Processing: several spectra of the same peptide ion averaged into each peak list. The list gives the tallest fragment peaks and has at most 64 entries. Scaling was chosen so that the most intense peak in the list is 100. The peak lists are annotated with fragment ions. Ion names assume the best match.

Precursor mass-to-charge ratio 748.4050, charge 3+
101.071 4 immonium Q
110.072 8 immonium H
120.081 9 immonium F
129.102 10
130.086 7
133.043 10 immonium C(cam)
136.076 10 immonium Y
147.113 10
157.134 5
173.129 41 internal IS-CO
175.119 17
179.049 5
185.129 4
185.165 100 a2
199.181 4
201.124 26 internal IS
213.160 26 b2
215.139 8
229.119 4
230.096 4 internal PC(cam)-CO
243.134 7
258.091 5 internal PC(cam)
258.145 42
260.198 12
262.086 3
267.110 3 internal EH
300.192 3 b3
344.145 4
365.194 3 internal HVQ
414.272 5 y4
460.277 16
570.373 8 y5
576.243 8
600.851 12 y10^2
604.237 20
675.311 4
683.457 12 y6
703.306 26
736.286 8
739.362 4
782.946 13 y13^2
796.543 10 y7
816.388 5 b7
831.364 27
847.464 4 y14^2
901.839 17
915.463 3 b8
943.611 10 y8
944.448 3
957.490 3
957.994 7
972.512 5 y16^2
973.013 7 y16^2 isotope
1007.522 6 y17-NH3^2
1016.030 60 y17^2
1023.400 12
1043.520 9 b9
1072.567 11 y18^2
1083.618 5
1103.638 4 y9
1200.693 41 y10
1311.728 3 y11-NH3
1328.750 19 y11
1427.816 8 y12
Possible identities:
- VISSYEHVQPC(cam)FIIRPAKV, 0.99
PTMs: carbamidomethylation on C11 | Intensity explained: 63% | Bonds covered: 14 of 18 | Protein: Keratin, type I cytoskeletal 39 (KRT39, Q6A163) | Residues: 473-491 | Residues the ladder does not order: S4-Y5, P16-V19

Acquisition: Sample organism: Homo sapiens. Peptides were fragmented with HCD.